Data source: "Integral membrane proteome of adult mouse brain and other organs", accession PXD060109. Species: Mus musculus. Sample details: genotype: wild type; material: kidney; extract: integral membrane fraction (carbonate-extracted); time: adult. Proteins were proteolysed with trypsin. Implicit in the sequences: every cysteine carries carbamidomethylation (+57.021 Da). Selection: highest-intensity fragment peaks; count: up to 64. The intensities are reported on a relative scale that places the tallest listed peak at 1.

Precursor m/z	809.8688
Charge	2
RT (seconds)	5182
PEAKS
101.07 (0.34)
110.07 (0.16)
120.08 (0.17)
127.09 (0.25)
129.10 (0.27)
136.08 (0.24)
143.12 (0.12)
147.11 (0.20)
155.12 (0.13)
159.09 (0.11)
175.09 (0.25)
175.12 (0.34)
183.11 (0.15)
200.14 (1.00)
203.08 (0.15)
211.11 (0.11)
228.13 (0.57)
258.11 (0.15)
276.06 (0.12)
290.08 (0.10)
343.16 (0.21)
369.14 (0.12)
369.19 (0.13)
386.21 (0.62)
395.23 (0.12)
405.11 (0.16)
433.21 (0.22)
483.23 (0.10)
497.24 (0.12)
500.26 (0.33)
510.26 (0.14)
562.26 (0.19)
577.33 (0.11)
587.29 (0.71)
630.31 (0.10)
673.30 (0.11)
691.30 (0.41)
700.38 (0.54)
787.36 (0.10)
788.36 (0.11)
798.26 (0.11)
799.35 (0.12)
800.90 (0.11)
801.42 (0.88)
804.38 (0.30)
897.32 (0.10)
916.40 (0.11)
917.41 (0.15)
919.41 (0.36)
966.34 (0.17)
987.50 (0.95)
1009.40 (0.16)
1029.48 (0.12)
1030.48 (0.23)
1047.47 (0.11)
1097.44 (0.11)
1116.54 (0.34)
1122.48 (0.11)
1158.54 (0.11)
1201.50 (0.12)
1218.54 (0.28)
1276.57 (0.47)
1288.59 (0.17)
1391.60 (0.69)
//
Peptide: NLDCEWTLSNPNR
Confidence: 0.99
Mass error: +1.5 ppm
Intensity explained: 53%
Bond coverage: 10 of 12
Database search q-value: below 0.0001
Protein: Cubilin (Cubn, Q9JLB4)
Residues: 2596-2608
Organism: Mus musculus
Marked peaks: 175.12 = y1, 386.21 = y3, 500.26 = y4, 587.29 = y5, 700.38 = y6, 801.42 = y7, 987.50 = y8, 1116.54 = y9, 1276.57 = y10, 1391.60 = y11, 228.13 = b2, 343.16 = b3, 369.19 = y3-NH3, 483.23 = y4-NH3, 211.11 = b2-NH3, 200.14 = a2, 276.06 = int. DC, 290.08 = int. CE, 405.11 = int. DCE, 159.09 = W immonium